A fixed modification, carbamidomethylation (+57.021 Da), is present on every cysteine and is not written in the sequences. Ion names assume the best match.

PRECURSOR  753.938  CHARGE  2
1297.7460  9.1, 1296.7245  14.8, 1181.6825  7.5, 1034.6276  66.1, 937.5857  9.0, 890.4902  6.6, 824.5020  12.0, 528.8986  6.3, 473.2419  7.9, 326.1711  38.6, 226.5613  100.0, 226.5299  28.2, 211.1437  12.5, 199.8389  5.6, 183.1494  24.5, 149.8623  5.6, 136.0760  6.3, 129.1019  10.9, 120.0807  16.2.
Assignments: [(120.0807, "immonium F"), (183.1494, "a2"), (211.1437, "b2"), (326.1711, "b3"), (473.2419, "b4"), (824.5020, "y8"), (937.5857, "y9"), (1034.6276, "y10"), (1181.6825, "y11"), (1296.7245, "y12")]
Candidates:
1) PIDFPIAPTVALPR	fair, 65%
2) PIDFPIAPTVAIPR	speculative, 25%
The sequence fits with Ile and with Leu.

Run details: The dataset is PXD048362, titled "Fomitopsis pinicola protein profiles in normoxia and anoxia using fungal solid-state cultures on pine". Source species: Fomitopsis pinicola. Digestion of the proteins employed trypsin. The peptides were measured on Orbitrap Exploris 480.